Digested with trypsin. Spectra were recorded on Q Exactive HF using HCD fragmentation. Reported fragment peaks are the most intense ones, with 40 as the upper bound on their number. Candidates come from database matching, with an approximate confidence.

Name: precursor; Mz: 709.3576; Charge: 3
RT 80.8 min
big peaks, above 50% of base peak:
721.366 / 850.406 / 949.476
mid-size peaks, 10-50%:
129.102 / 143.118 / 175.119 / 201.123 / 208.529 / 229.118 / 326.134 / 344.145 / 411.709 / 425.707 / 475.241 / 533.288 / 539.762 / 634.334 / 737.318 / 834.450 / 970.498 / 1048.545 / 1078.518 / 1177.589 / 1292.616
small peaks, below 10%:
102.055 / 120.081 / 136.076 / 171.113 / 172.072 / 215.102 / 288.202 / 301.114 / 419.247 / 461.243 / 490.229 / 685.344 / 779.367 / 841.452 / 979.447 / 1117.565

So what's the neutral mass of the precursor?
(m/z − 1.00728) × 3 = 2125.051 Da.

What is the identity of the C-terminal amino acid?
Arginine, symbol R.

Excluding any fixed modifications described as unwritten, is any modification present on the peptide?
No modifications to list.

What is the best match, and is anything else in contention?
#1 AVEGHDQLVEVDLSTNMIR: 99%

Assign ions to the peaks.
949.476: b(9)+; 721.366: y(6)+; 850.406: b(8)+; 1078.518: b(10)+; 834.450: y(7)+; 634.334: y(5)+; 1177.589: b(11)+; 175.119: y(1)+; 201.123: internal LS; 737.318: b(7)+; 1048.545: y(9)+; 539.762: b(10)++; 229.118: internal VE; 1292.616: b(12)+; 533.288: y(4)+; 425.707: b(8)++; 326.134: internal EVD-H2O; 344.145: internal EVD; 475.241: b(9)++; 143.118: a(2)+; 102.055: imm. E; 288.202: y(2)+; 419.247: y(3)+; 215.102: internal VD; 171.113: b(2)+
Probably mixed in: GNEFEDYFLKR (2+), giving 172.072: b(2)+; 301.114: b(3)+; 841.452: y(6)+; 970.498: y(7)+; 1117.565: y(8)+